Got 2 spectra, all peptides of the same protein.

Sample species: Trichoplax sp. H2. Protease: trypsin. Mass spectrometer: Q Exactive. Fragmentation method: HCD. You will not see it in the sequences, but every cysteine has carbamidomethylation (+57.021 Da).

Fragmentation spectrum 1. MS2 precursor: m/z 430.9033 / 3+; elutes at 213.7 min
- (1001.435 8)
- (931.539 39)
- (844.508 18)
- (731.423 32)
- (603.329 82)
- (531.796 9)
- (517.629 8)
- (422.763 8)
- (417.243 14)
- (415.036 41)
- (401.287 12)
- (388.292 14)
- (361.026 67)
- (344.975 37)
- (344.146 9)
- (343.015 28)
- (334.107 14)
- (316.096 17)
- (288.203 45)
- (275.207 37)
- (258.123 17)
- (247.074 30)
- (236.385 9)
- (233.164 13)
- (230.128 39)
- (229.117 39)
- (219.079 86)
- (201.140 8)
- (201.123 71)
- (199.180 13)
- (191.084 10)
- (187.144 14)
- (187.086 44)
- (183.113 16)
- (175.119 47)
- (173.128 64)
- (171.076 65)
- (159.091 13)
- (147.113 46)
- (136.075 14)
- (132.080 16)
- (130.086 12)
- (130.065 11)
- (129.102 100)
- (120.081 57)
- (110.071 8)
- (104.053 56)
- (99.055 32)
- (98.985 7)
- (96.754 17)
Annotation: 147.113 y1 +K; 275.207 y2 +K; 388.292 y3 +I; 731.423 y6 +DDI; 844.508 y7 +L; 422.763 y7++; 931.539 y8 +S; 531.796 y9++ +M; 229.117 b2 +ID; 129.102 y1-H2O; 130.086 y1-NH3; 201.123 a2; 316.096 int(DMS-H2O); 334.107 int(DMS); 344.146 int(LDD); 104.053 M immonium
What it could be:
* IDMSLDDIIKK	99%

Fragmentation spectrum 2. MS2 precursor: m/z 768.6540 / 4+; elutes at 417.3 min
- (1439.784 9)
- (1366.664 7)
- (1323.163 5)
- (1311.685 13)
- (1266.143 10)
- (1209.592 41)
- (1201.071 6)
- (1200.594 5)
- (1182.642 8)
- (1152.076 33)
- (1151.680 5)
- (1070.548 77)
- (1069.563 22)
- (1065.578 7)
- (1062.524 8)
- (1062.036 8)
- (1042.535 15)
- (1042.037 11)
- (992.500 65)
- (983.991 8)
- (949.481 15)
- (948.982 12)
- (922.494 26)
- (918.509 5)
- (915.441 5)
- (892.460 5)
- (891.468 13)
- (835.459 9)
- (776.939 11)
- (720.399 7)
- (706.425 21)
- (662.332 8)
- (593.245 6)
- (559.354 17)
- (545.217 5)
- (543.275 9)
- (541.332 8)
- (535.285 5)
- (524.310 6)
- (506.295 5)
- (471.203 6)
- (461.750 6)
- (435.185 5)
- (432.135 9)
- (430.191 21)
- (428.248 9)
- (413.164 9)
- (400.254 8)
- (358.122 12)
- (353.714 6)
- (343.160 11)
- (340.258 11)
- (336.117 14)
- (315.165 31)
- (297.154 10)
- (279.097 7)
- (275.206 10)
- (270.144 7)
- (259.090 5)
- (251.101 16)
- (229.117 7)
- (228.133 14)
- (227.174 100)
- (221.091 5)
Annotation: 275.206 y2 +KK; 559.354 y5 +GNL; 706.425 y6 +F; 353.714 y6++; 835.459 y7 +E; 922.494 y8 +S; 461.750 y8++; 1069.563 y9 +F; 535.285 y9++; 1182.642 y10 +L; 1311.685 y11 +E; 1439.784 y12 +K; 720.399 y12++; 776.939 y13++ +I; 891.468 y15++ +ND; 948.982 y16++ +D; 992.500 y17++ +S; 1042.037 y18++ +V; 1070.548 y19++ +G; 1152.076 y20++ +Y; 1209.592 y21++ +D; 1266.143 y22++ +L; 1323.163 y23++ +N; 1366.664 y24++ +S; 227.174 b2 +LL; 340.258 b3 +I; 541.332 b5 +SN; 983.991 y17-NH3++; 1062.036 y19-NH3++; 1200.594 y21-H2O++; 1201.071 y21-NH3++; 524.310 b5-NH3; 221.091 int(YG); 228.133 int(NL); 229.117 int(LD); 251.101 int(DY-CO); 279.097 int(DY); 297.154 int(ISN-H2O); 315.165 int(ISN); 336.117 int(DYG); 343.160 int(NLD); 428.248 int(LISN); 430.191 int(SNLD); 432.135 int(SDND); 435.185 int(DYGV); 949.481 y16++ isotope; 1042.535 y18++ isotope
What it could be:
* LLISNLDYGVSDNDIKELFSEFGNLKK	99%

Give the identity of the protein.
RRM domain-containing protein (TRIADDRAFT_53742, B3RQ16, Trichoplax adhaerens).

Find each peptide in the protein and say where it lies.
IDMSLDDIIKK (6-16), LLISNLDYGVSDNDIKELFSEFGNLKK (92-118).

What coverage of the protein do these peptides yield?
38 of 245 residues; coverage 16%.